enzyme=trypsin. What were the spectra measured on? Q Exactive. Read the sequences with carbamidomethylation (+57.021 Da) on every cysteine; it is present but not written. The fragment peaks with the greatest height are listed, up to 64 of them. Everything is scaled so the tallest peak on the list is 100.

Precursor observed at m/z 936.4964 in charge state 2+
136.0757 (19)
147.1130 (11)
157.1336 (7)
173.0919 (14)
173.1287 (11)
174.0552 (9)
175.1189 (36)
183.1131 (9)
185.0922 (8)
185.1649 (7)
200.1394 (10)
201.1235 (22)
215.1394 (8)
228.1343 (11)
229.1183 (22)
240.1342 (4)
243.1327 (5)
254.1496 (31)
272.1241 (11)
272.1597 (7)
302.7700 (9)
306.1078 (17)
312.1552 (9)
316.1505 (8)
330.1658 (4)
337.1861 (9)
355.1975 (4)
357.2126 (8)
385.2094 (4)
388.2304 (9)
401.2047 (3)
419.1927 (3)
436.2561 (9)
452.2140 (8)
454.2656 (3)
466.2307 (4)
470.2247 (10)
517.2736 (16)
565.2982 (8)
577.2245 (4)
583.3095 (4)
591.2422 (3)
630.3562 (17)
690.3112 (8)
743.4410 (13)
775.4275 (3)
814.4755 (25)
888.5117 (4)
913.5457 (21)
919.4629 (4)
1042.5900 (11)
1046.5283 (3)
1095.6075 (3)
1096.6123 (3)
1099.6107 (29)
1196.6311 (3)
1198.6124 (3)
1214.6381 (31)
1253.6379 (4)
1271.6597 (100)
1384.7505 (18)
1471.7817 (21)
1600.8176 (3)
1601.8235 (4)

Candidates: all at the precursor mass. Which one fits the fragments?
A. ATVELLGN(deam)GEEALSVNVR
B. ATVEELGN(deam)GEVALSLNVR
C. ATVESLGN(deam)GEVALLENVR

Answer C: ATVESLGN(deam)GEVALLENVR.

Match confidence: 99%
What each peak is: {"b2": 173.09, "int TV-28": 173.13, "y1": 175.12, "int TV-18": 183.11, "int TV": 201.12, "int LE-28": 215.14, "int VE": 229.12, "int LE": 243.13, "b3-18": 254.15, "b3": 272.16, "int TVE-18": 312.16, "int VES": 316.15, "int TVE": 330.17, "y3": 388.23, "b4": 401.20, "b5-18": 470.22, "y4": 517.27, "b6-18": 583.31, "y5": 630.36, "y6": 743.44, "y7": 814.48, "y8": 913.55, "y9": 1042.59, "y10": 1099.61, "y11-18": 1196.63, "y11": 1214.64, "y12-18": 1253.64, "y12": 1271.66, "y13": 1384.75, "y14": 1471.78, "y15": 1600.82, "y15 13C": 1601.82}